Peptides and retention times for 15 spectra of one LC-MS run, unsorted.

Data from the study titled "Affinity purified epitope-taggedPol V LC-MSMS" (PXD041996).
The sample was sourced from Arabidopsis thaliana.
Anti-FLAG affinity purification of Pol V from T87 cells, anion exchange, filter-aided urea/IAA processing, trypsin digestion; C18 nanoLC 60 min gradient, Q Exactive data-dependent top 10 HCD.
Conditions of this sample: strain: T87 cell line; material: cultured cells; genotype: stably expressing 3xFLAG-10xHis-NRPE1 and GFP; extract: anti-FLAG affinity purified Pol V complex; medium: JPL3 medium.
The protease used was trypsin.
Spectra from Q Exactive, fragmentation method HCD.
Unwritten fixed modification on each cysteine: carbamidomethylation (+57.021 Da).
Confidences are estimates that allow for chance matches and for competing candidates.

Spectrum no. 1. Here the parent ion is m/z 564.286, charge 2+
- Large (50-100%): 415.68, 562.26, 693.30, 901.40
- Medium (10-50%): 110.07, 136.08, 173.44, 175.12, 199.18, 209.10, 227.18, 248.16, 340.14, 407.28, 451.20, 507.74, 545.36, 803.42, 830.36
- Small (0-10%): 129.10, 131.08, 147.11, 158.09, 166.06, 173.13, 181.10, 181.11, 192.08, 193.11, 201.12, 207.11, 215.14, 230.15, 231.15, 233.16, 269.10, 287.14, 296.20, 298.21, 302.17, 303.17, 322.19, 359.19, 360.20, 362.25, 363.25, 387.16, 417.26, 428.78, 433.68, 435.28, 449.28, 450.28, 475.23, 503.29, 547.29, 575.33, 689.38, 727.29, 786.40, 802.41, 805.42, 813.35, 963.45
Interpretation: IIAHMSANDR (confidence 0.99)
Fragment ions: 110.07 imm. H | 158.09 y1-NH3 | 175.12 y1 | 181.11 internal AH-CO | 199.18 a2 | 209.10 internal AH | 227.18 b2 | 322.19 internal IAH | 340.14 internal AHM | 387.16 y3-NH3 | 407.28 a4 | 415.68 y7^2 | 417.26 b4-H2O | 435.28 b4 | 451.20 y8^2 | 475.23 y4 | 507.74 y9^2 | 562.26 y5 | 693.30 y6 | 830.36 y7 | 901.40 y8
Retention time: 9.3 min

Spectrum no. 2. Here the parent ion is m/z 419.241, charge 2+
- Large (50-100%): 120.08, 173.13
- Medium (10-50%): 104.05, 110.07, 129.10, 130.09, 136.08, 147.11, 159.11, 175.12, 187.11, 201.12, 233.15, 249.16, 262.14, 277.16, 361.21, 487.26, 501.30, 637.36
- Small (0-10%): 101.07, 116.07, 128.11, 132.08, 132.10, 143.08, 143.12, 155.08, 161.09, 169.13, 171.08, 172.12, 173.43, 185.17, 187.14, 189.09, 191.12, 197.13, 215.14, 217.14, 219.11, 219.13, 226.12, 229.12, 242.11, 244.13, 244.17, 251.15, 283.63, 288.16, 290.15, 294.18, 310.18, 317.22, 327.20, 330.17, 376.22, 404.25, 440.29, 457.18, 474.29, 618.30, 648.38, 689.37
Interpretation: TVYLVDK (confidence 0.99)
Fragment ions: 129.10 y1-H2O | 130.09 y1-NH3 | 136.08 imm. Y | 147.11 y1 | 173.13 a2 | 201.12 b2 | 262.14 y2 | 310.18 y5-H2O^2 | 361.21 y3 | 376.22 internal VYL | 474.29 y4 | 637.36 y5
Retention time: 14.0 min

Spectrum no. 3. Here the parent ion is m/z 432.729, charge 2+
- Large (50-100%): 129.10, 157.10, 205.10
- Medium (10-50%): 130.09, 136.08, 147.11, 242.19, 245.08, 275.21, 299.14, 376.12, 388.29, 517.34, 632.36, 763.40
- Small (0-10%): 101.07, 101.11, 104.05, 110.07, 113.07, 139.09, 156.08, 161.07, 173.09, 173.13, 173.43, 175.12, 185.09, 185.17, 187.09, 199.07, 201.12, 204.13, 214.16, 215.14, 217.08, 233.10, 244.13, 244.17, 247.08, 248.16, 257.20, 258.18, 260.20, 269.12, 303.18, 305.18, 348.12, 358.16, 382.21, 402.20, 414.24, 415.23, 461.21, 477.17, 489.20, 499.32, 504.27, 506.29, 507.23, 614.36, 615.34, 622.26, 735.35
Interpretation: TMDEIKK (confidence 0.99)
Fragment ions: 101.11 imm. K | 104.05 imm. M | 129.10 y1-H2O | 130.09 y1-NH3 | 147.11 y1 | 205.10 a2 | 233.10 b2 | 257.20 y2-H2O | 258.18 y2-NH3 | 275.21 y2 | 348.12 b3 | 358.16 internal DEI | 376.12 internal MDE | 382.21 y6^2 | 388.29 y3 | 477.17 b4 | 489.20 internal MDEI | 499.32 y4-H2O | 517.34 y4 | 614.36 y5-H2O | 632.36 y5 | 763.40 y6
Retention time: 7.1 min

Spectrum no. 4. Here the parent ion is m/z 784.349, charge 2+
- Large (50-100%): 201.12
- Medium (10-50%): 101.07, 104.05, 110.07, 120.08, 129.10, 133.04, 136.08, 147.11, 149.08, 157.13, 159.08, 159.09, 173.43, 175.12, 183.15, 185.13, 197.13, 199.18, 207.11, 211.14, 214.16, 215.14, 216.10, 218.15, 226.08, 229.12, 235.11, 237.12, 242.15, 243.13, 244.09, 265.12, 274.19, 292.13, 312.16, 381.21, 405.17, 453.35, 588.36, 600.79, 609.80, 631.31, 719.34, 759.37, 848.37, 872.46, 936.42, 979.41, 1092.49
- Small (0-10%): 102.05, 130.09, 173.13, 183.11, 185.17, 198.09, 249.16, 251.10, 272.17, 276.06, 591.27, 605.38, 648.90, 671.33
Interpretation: AIMCLMEQDSDVR (confidence 0.99)
Fragment ions: 101.07 imm. Q | 102.05 imm. E | 104.05 imm. M | 133.04 imm. C(cam) | 157.13 a2 | 175.12 y1 | 185.13 b2 | 274.19 y2 | 591.27 y5 | 719.34 y6 | 848.37 y7 | 979.41 y8 | 1092.49 y9
Retention time: 25.9 min

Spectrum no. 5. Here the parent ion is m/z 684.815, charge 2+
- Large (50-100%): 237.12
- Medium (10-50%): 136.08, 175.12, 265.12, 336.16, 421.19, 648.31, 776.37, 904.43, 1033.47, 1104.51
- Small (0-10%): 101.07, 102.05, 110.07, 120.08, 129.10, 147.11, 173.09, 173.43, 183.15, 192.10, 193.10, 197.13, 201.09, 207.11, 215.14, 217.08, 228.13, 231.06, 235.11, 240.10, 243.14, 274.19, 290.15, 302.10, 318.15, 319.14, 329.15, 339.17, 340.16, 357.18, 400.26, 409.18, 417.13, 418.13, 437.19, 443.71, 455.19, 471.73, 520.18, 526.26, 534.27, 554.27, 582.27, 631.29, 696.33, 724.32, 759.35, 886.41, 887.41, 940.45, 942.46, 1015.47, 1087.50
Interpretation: TYAEQQNLMDR (confidence 0.99)
Fragment ions: 101.07 imm. Q | 102.05 imm. E | 136.08 imm. Y | 173.09 internal AE-CO | 175.12 y1 | 201.09 internal AE | 207.11 internal YA-CO | 228.13 internal NL | 235.11 internal YA | 237.12 a2 | 265.12 b2 | 290.15 y2 | 318.15 b3-H2O | 329.15 internal AEQ | 336.16 b3 | 421.19 y3 | 443.71 y7-H2O^2 | 534.27 y4 | 631.29 y5-NH3 | 648.31 y5 | 759.35 y6-NH3 | 776.37 y6 | 886.41 y7-H2O | 887.41 y7-NH3 | 904.43 y7 | 1015.47 y8-H2O | 1033.47 y8 | 1104.51 y9
Retention time: 14.6 min

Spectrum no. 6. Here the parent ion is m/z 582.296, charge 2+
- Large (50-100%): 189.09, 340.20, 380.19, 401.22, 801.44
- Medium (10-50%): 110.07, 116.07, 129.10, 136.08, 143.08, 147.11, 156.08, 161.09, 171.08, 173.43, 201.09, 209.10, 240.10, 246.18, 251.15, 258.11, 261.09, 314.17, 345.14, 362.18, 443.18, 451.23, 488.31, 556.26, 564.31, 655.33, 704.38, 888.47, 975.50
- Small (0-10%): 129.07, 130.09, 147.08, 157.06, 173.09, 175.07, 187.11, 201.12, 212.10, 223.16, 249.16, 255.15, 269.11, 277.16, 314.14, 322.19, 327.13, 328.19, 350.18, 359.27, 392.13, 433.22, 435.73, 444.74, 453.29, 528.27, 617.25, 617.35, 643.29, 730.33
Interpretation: STSSPSEEIVK (confidence 0.99)
Fragment ions: 129.10 y1-H2O | 130.09 y1-NH3 | 147.08 internal SS-CO | 147.11 y1 | 157.06 internal SS-H2O | 161.09 a2 | 171.08 b2-H2O | 175.07 internal SS | 189.09 b2 | 246.18 y2 | 258.11 b3-H2O | 314.14 internal PSE | 345.14 b4-H2O | 359.27 y3 | 401.22 y7^2 | 435.73 y8-H2O^2 | 443.18 internal PSEE | 444.74 y8^2 | 488.31 y4 | 556.26 internal PSEEI | 617.35 y5 | 655.33 internal PSEEIV | 704.38 y6 | 801.44 y7 | 888.47 y8 | 975.50 y9
Retention time: 11.4 min

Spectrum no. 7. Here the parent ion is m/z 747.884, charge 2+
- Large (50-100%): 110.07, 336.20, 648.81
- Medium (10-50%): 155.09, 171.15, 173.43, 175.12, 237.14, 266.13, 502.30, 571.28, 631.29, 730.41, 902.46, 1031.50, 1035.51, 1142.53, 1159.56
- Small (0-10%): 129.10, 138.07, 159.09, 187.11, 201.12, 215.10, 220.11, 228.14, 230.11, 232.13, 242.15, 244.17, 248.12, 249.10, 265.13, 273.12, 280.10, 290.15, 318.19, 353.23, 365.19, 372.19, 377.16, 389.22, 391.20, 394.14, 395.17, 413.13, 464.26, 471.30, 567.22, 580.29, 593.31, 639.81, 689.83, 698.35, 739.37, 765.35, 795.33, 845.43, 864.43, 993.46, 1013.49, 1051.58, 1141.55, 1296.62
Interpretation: VVHQEGDVEIVDR (confidence 0.99)
Fragment ions: 110.07 imm. H | 171.15 a2 | 175.12 y1 | 187.11 internal DV-CO | 215.10 internal DV | 237.14 internal VH | 266.13 internal HQ | 273.12 y2-NH3 | 290.15 y2 | 318.19 b3-H2O | 336.20 b3 | 365.19 internal VHQ | 372.19 y3-NH3 | 377.16 internal HQE-H2O | 389.22 y3 | 395.17 internal HQE | 464.26 b4 | 502.30 y4 | 571.28 y10-H2O^2 | 580.29 y10^2 | 593.31 b5 | 639.81 y11-H2O^2 | 648.81 y11^2 | 689.83 y12-NH3^2 | 698.35 y12^2 | 730.41 y6 | 739.37 prec-NH3^2 | 765.35 b7 | 845.43 y7 | 864.43 b8 | 902.46 y8 | 993.46 b9 | 1013.49 y9-H2O | 1031.50 y9 | 1141.55 y10-H2O | 1142.53 y10-NH3 | 1159.56 y10 | 1296.62 y11
Retention time: 12.9 min

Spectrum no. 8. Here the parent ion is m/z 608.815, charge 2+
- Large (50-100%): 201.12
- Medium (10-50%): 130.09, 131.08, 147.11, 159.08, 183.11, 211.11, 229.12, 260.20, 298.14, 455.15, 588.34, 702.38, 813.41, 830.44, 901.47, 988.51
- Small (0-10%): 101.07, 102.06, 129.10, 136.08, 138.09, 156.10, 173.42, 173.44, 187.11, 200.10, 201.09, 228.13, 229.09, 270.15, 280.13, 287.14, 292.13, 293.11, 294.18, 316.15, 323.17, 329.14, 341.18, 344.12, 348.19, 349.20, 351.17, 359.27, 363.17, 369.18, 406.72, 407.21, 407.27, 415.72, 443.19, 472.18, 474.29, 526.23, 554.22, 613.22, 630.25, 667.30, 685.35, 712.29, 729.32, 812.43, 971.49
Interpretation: EVSAQNNDVLK (confidence 0.99)
Fragment ions: 101.07 imm. Q | 102.06 a1 | 129.10 y1-H2O | 130.09 y1-NH3 | 131.08 internal SA-CO | 147.11 y1 | 159.08 internal SA | 187.11 internal VS | 200.10 internal AQ | 201.12 a2 | 211.11 b2-H2O | 229.09 internal NN | 229.12 b2 | 260.20 y2 | 287.14 internal SAQ | 298.14 b3-H2O | 316.15 b3 | 329.14 internal NDV | 344.12 internal NND | 359.27 y3 | 369.18 b4-H2O | 406.72 y7-H2O^2 | 407.21 y7-NH3^2 | 415.72 y7^2 | 443.19 internal NNDV | 472.18 internal QNND | 474.29 y4 | 588.34 y5 | 685.35 y6-NH3 | 702.38 y6 | 812.43 y7-H2O | 813.41 y7-NH3 | 830.44 y7 | 901.47 y8 | 971.49 y9-NH3 | 988.51 y9
Retention time: 11.8 min

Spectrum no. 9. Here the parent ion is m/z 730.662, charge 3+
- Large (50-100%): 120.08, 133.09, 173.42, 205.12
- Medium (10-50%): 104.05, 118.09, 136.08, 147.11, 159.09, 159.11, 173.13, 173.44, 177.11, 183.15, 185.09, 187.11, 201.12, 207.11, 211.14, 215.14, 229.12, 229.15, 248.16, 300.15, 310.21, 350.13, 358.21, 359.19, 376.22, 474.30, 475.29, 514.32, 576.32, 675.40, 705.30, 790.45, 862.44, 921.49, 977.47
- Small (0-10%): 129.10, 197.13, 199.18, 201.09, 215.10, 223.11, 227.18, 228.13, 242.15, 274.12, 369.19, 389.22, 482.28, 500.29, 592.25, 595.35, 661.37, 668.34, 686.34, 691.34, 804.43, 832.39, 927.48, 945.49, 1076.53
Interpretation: [Acetyl]-ASFDGQGFMMVDNSWVQTK (confidence 0.99)
Fragment ions: 104.05 imm. M | 120.08 imm. F | 129.10 y1-H2O | 147.11 y1 | 159.09 imm. W | 201.09 b2 | 248.16 y2 | 350.13 internal SFD | 358.21 y3-H2O | 359.19 y3-NH3 | 376.22 y3 | 475.29 y4 | 661.37 y5 | 862.44 y7 | 977.47 y8 | 1076.53 y9
Retention time: 38.4 min

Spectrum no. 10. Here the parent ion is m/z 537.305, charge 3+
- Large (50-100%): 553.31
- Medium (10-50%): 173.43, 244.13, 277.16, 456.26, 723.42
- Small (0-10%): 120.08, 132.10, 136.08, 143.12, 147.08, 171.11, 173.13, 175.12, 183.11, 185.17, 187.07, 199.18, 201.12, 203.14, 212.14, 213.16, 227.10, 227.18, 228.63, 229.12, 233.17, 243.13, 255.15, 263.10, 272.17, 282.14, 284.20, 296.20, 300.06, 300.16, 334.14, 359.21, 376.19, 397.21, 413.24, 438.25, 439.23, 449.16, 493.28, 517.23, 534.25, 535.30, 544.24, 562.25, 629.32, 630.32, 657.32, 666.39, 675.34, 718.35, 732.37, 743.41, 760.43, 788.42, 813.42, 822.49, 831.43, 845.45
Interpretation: LLGEFDLVGIPPSPR (confidence 0.99)
Fragment ions: 120.08 imm. F | 143.12 internal LG-CO | 171.11 internal LG | 175.12 y1 | 185.17 internal LV-CO | 187.07 internal GE | 199.18 a2 | 201.12 internal DL-CO | 213.16 internal LV | 227.18 b2 | 228.63 y4^2 | 229.12 internal DL | 255.15 y2-NH3 | 263.10 internal FD | 272.17 y2 | 277.16 y5^2 | 282.14 internal PPS | 284.20 b3 | 300.16 internal LGE | 334.14 internal GEF | 359.21 y3 | 376.19 internal FDL | 413.24 b4 | 438.25 y4-H2O | 439.23 y4-NH3 | 456.26 y4 | 535.30 y5-H2O | 553.31 y5 | 657.32 b6-H2O | 666.39 y6 | 675.34 b6 | 723.42 y7 | 788.42 b7 | 822.49 y8
Retention time: 35.5 min

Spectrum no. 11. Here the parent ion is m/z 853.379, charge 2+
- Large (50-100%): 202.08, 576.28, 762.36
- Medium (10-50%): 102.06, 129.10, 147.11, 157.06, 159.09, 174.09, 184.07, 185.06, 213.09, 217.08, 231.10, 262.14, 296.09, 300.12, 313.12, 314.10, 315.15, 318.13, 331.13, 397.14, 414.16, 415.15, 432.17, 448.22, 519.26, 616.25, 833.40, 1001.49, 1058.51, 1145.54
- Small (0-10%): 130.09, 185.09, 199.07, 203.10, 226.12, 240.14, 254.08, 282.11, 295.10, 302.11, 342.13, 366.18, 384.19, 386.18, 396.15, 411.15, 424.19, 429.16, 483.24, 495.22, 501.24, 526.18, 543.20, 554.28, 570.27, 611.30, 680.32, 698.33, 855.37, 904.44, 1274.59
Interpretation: NSETESGPAAWGAWDK (confidence 0.99)
Fragment ions: 102.06 imm. E | 129.10 y1-H2O | 130.09 y1-NH3 | 147.11 y1 | 159.09 imm. W | 174.09 a2 | 184.07 b2-H2O | 185.06 b2-NH3 | 199.07 internal SE-H2O | 202.08 b2 | 203.10 internal ET-CO | 213.09 internal ET-H2O | 217.08 internal SE | 226.12 internal GPA | 231.10 internal ET | 240.14 internal PAA | 262.14 y2 | 300.12 internal SET-H2O | 302.11 internal WD | 313.12 b3-H2O | 314.10 b3-NH3 | 315.15 internal AWG | 318.13 internal SET | 331.13 b3 | 386.18 internal AAWG | 414.16 b4-H2O | 415.15 b4-NH3 | 432.17 b4 | 448.22 y3 | 483.24 internal PAAWG | 501.24 y9^2 | 519.26 y4 | 543.20 b5-H2O | 554.28 internal PAAWGA | 576.28 y5 | 762.36 y6 | 833.40 y7 | 904.44 y8 | 1001.49 y9 | 1058.51 y10 | 1145.54 y11 | 1274.59 y12
Retention time: 24.9 min

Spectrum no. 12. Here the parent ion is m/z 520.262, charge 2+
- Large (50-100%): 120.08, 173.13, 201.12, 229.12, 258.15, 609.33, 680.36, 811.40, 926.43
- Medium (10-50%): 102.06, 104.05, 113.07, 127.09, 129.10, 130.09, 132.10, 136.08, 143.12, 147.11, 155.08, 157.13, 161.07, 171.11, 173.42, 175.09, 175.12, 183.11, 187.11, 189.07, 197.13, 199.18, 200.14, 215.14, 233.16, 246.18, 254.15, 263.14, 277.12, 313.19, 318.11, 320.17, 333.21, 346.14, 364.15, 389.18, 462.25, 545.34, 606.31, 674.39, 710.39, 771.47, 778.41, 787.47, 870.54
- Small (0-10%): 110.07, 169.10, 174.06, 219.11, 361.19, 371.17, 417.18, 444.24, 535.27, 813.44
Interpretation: LDMAFESVK (confidence 0.99)
Fragment ions: 102.06 imm. E | 104.05 imm. M | 120.08 imm. F | 129.10 y1-H2O | 130.09 y1-NH3 | 147.11 y1 | 169.10 internal SV-H2O | 187.11 internal SV | 201.12 a2 | 219.11 internal AF | 229.12 b2 | 246.18 y2 | 277.12 internal FE | 318.11 internal DMA | 333.21 y3 | 346.14 internal FES-H2O | 364.15 internal FES | 444.24 y4-H2O | 462.25 y4 | 609.33 y5 | 680.36 y6 | 811.40 y7 | 926.43 y8
Probably mixed in: GPVLESIVAR, charge 2, m/z 520.81; its peaks: 155.08 b2 | 175.12 y1 | 254.15 b3 | 545.34 y5 | 674.39 y6 | 787.47 y7
Retention time: 23.1 min

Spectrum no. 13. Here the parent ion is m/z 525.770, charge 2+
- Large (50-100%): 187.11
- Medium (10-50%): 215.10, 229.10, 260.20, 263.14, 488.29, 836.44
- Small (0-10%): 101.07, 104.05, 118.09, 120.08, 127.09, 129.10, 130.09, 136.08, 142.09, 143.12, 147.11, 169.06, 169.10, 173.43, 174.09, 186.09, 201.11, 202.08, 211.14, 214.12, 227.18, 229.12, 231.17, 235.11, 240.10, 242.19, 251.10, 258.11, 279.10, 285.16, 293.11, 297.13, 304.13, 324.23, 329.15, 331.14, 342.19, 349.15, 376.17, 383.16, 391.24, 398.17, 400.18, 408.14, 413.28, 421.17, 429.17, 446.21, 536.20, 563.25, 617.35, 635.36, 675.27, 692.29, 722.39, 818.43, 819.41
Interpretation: DVNSFPMLK (confidence 0.99)
Fragment ions: 104.05 imm. M | 120.08 imm. F | 129.10 y1-H2O | 130.09 y1-NH3 | 147.11 y1 | 174.09 internal NS-CO | 187.11 a2 | 201.11 internal PM-CO | 202.08 internal NS | 214.12 internal VN | 215.10 b2 | 229.10 internal PM | 235.11 internal SF | 242.19 y2-H2O | 260.20 y2 | 329.15 b3 | 331.14 internal NSF-H2O | 342.19 internal PML | 349.15 internal NSF | 376.17 internal FPM | 391.24 y3 | 398.17 b4-H2O | 446.21 internal NSFP | 488.29 y4 | 563.25 b5 | 635.36 y5 | 722.39 y6 | 818.43 y7-H2O | 819.41 y7-NH3 | 836.44 y7
Retention time: 27.3 min

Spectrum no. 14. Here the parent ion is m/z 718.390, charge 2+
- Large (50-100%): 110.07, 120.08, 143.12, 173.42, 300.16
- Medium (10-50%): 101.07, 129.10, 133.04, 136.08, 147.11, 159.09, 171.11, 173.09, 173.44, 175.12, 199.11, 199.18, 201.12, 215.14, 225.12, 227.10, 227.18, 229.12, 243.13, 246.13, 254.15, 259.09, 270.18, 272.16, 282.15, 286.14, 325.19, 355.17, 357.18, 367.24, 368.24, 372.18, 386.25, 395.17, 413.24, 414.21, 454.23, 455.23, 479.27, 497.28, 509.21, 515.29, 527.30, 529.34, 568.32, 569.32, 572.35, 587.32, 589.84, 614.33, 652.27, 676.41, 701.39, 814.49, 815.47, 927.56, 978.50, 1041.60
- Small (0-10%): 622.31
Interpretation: [Acetyl]-SQHNILEALNVR (confidence 0.99)
Fragment ions: 101.07 imm. Q | 110.07 imm. H | 175.12 y1 | 395.17 b3 | 509.21 b4 | 572.35 y5 | 589.84 y10^2 | 701.39 y6 | 814.49 y7 | 927.56 y8 | 1041.60 y9
Retention time: 31.0 min

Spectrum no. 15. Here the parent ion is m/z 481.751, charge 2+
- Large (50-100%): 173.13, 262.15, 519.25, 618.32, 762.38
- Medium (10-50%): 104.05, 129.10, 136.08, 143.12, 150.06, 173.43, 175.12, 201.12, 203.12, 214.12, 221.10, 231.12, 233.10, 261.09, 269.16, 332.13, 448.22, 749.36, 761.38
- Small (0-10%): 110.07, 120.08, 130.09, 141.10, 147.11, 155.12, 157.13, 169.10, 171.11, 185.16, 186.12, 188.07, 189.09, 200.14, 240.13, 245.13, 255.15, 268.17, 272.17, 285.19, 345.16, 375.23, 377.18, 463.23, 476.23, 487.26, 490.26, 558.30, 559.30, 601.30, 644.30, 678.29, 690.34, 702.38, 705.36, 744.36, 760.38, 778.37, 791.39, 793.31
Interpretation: SLGSQDLSR (confidence 0.99)
Fragment ions: 173.13 a2 | 175.12 y1 | 201.12 b2 | 240.13 b3-H2O | 245.13 y2-NH3 | 262.15 y2 | 375.23 y3 | 490.26 y4 | 618.32 y5 | 705.36 y6 | 744.36 y7-H2O | 762.38 y7
Retention time: 10.8 min